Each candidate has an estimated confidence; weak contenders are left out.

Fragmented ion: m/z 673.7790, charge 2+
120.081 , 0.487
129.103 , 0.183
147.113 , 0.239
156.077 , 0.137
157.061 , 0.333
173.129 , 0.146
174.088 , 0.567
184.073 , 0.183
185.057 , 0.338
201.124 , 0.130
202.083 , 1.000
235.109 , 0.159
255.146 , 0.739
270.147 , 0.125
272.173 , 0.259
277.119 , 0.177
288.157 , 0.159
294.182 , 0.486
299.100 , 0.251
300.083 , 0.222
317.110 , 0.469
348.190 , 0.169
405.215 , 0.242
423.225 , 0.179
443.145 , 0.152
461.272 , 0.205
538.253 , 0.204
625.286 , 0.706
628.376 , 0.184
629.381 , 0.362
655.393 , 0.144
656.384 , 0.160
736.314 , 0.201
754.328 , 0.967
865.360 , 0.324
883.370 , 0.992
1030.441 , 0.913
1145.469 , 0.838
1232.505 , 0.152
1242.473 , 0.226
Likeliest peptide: NSDFEESDEFK, 0.99
Mods: none | Mass error: +9.2 ppm | Cleavages seen: 10 of 10 | Protein: BMP/retinoic acid-inducible neural-specific protein 3 (BRINP3, Q76B58) | Location: 314-324 | Taxon: Homo sapiens | Measured neutral mass: 1345.543 Da
Fragment ions: 120.081 -> imm(F) | 129.103 -> y1-H2O+ | 147.113 -> y1+ | 174.088 -> a2+ | 184.073 -> b2-H2O+ | 185.057 -> b2-NH3+ | 202.083 -> b2+ | 277.119 -> FE internal | 294.182 -> y2+ | 299.100 -> b3-H2O+ | 300.083 -> b3-NH3+ | 317.110 -> b3+ | 405.215 -> y3-H2O+ | 423.225 -> y3+ | 538.253 -> y4+ | 625.286 -> y5+ | 736.314 -> y6-H2O+ | 754.328 -> y6+ | 865.360 -> y7-H2O+ | 883.370 -> y7+ | 1030.441 -> y8+ | 1145.469 -> y9+ | 1232.505 -> y10+

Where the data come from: The origin of the sample is Homo sapiens. MS/MS fragmentation: HCD.